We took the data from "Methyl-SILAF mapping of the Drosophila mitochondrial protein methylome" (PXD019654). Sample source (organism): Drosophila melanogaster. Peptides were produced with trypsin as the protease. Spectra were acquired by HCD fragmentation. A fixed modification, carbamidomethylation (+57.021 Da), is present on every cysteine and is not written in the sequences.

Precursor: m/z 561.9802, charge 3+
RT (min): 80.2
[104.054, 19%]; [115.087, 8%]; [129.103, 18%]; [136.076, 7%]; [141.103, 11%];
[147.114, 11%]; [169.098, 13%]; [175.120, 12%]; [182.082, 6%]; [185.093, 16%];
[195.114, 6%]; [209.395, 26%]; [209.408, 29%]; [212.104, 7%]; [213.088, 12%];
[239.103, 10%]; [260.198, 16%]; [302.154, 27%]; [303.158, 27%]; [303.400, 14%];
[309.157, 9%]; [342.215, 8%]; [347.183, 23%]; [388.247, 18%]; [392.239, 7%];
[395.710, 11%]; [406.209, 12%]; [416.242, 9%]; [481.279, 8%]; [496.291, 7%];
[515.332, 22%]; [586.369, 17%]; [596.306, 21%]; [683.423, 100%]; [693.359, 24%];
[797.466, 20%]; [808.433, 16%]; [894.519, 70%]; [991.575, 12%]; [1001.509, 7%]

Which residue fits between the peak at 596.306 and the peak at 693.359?
With a residue mass of 97.053, proline (P) matches the gap of 97.053.

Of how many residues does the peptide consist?
Length: 16 residues.

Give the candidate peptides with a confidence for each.
* DPSKPAPPPNPAQVLR | almost certain

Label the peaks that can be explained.
y6	683.42
y8	894.52
b7	693.36
b7(2+)	347.18
y4	515.33
b6	596.31
y7	797.47
y5	586.37
a2	185.09
internal PA	169.10
y9	991.58
y1	175.12
b2	213.09
internal PPPN	406.21
internal PA-28	141.10
b8(2+)	395.71
internal PPN	309.16
internal PSKPA	481.28
y6(2+)	342.22
b10	1001.51
internal PN	212.10
y9(2+)	496.29
internal PP	195.11

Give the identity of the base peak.
The ion at m/z 683.423 is y6, corresponding to the last 6 residues (PAQVLR), charge 1+.